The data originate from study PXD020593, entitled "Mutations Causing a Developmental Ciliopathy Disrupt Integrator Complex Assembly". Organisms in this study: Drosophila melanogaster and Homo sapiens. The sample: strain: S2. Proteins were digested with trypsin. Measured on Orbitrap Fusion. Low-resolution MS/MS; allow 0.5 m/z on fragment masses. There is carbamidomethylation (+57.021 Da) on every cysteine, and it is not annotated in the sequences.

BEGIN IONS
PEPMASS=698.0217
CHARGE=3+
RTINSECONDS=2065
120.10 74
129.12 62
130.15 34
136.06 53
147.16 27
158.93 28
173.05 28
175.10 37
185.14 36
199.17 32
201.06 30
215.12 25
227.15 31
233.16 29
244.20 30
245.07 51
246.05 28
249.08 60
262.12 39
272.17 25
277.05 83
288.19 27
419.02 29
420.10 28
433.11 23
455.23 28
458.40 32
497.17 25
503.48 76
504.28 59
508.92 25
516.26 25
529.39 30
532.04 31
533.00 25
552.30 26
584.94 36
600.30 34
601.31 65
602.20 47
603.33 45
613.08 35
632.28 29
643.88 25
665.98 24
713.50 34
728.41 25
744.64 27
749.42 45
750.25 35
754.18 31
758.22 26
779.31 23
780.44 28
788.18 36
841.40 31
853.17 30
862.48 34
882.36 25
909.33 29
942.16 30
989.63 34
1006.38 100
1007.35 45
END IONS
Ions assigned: 175.10 -> y1 +R, 262.12 -> y2 +S, 632.28 -> b7, 532.04 -> b12^2, 244.20 -> y4^2 or y2-H2O
Match: DTSPSSGSAVSSSKVLDKPSR
Chance of being right: 90%
Theoretical neutral mass: 2091.0444 Da
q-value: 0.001